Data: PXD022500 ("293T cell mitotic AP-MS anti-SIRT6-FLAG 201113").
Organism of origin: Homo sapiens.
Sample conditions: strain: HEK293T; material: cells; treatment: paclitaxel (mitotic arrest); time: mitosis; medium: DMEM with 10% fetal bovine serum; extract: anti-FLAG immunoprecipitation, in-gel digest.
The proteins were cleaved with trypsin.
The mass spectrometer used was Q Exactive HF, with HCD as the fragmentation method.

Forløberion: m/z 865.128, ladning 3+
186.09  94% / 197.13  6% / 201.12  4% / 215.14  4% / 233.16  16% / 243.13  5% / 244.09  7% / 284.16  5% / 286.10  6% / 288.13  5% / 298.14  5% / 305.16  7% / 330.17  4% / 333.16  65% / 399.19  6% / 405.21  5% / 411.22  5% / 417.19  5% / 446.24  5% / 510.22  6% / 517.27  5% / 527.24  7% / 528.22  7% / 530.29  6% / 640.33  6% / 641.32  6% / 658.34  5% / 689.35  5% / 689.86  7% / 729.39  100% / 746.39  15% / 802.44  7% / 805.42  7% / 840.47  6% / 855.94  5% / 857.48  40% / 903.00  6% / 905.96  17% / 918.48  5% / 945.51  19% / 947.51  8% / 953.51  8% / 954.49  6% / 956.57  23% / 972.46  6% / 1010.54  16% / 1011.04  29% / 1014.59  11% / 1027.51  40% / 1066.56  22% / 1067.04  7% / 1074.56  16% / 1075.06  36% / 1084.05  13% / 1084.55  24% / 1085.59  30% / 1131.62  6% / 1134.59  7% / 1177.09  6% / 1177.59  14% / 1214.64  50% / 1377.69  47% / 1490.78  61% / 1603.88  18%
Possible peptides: {"(+57.02)-AGFIQDTSLILYEEVKPNLTER": "medium"}
Precursor neutral mass: 2592.362 Da
Peak identities: b2 (186.09) | LT-H2O internal (197.13) | SL internal (201.12) | LT internal (215.14) | QD internal (244.09) | a3 (305.16) | b3 (333.16) | y3 (405.21) | DTSL internal (417.19) | b4 (446.24) | y11++ (689.35) | y6 (729.39) | y13++ (802.44) | y7-NH3 (840.47) | y7 (857.48) | y8 (956.57) | y17++ (1010.54) | y17++ isotope (1011.04) | y18++ (1074.56) | y18++ isotope (1075.06) | y9 (1085.59) | y10 (1214.64) | y11 (1377.69) | y12 (1490.78) | y13 (1603.88)